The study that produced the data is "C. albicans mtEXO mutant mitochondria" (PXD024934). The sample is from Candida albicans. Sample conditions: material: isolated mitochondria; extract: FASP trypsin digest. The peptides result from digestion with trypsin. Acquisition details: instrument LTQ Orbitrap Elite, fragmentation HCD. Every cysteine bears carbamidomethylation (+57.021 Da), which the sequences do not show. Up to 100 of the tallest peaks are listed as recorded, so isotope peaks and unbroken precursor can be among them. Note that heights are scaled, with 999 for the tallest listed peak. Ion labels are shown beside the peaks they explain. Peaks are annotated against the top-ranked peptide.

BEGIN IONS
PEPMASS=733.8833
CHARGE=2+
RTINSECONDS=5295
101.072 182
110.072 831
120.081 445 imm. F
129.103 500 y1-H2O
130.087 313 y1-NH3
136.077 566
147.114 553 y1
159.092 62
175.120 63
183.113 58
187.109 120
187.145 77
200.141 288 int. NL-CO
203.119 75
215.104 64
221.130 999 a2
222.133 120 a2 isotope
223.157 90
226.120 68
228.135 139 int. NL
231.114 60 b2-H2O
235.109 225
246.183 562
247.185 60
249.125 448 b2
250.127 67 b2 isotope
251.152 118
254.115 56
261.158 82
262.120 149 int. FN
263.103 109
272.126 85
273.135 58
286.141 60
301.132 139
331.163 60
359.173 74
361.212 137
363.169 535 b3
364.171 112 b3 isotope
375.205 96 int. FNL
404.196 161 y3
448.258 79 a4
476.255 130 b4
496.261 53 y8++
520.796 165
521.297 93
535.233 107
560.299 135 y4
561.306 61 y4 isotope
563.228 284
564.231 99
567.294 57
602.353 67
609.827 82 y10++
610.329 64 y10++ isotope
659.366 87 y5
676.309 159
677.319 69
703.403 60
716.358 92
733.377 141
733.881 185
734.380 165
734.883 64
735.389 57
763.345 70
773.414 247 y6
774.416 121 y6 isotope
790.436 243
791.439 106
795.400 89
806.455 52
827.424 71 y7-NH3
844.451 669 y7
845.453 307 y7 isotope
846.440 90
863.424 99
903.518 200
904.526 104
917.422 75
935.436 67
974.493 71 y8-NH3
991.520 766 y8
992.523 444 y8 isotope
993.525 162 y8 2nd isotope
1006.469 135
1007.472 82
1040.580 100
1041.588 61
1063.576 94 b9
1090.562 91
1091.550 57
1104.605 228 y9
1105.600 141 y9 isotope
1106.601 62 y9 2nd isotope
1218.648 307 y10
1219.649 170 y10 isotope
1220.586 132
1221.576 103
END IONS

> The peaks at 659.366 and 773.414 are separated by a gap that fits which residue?
The spacing comes out at 114.048. That corresponds to asparagine (N), residue mass 114.043.

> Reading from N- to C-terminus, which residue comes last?
Lysine, K.

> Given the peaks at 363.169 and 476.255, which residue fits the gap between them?
Here the gap is 113.086, a match for leucine or isoleucine (L/I) with its residue mass of 113.084.

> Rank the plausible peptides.
TFNLFANVRPCK (prob. 0.99)
Further peaks fit a co-eluting peptide: DFYHLSTAAVDVK, charge 2, m/z 733.37; its peaks: 246.18 -> y2, 263.10 -> b2, 361.21 -> y3, 563.23 -> b4, 602.35 -> y6, 676.31 -> b5, 703.40 -> y7, 763.35 -> b6, 790.44 -> y8, 903.52 -> y9, 935.44 -> b8, 1006.47 -> b9, 1040.58 -> y10